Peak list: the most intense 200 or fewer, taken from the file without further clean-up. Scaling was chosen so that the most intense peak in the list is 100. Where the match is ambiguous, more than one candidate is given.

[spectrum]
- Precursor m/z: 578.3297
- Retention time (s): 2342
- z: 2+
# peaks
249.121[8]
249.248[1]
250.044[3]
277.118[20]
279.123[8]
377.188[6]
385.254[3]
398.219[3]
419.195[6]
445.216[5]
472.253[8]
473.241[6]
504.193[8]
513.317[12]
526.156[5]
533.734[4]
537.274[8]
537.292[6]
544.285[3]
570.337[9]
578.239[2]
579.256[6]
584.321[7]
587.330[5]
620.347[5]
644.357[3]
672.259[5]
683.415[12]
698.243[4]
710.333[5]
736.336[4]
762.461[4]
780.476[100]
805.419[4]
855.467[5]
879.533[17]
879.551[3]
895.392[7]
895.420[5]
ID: FEVPIGQPIR - very strong, 99%
Elemental formula: C54H86N14O14
Calculated mass: 1154.6448 Da
Precursor neutral mass: 1154.645 Da
Annotated peaks: 249.121 a2 | 277.118 b2 | 385.254 y3 | 473.241 b4 | 513.317 y4 | 570.337 y5 | 683.415 y6 | 780.476 y7 | 879.533 y8

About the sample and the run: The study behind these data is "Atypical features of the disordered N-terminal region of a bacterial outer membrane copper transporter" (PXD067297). Source organism: Caulobacter vibrioides NA1000. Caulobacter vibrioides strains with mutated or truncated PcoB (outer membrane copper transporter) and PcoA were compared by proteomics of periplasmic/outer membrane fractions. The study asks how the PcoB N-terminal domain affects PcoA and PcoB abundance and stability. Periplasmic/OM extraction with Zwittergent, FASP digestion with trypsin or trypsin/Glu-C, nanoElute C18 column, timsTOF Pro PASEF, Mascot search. The sample: strain: NA1000; medium: PYE. Digestion was done with trypsin. Acquisition instrument: timsTOF Pro.